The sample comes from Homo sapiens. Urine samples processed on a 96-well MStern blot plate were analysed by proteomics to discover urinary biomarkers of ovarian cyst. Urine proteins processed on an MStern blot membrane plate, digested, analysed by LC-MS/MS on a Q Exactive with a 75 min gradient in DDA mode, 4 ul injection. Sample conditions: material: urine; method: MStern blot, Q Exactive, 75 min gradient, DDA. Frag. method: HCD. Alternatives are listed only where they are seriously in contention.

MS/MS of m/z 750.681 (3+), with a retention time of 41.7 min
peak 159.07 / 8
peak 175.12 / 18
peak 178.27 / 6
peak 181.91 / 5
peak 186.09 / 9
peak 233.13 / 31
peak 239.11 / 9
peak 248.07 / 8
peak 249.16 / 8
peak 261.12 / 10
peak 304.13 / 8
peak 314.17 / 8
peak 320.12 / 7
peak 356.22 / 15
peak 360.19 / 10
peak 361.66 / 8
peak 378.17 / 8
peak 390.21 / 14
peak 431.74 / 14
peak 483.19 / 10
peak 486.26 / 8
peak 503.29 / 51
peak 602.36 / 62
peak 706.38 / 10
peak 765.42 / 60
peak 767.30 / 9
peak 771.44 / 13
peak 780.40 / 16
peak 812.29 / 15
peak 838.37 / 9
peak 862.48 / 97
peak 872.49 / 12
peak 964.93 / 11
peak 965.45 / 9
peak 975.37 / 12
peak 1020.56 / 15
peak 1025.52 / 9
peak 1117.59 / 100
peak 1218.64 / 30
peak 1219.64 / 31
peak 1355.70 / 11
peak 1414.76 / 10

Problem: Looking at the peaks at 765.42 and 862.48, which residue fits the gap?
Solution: The interval measures 97.06 and matches proline (P), residue mass 97.05.

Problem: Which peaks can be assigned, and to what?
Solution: 175.12 = y1, 390.21 = y3, 503.29 = y4, 602.36 = y5, 765.42 = y6, 862.48 = y7, 431.74 = y7++, 1117.59 = y10, 1218.64 = y11, 1355.70 = y12, 964.93 = y16++, 159.07 = b2, 486.26 = y4-NH3, 304.13 = b3-H2O, 233.13 = internal PY-CO, 239.11 = internal HT, 248.07 = internal SC[+57.0215], 261.12 = internal PY, 1219.64 = y11 isotope

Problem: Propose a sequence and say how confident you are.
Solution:
  GTYSC[+57.0215]YYHTPSAPYVLSQR	very high, 99%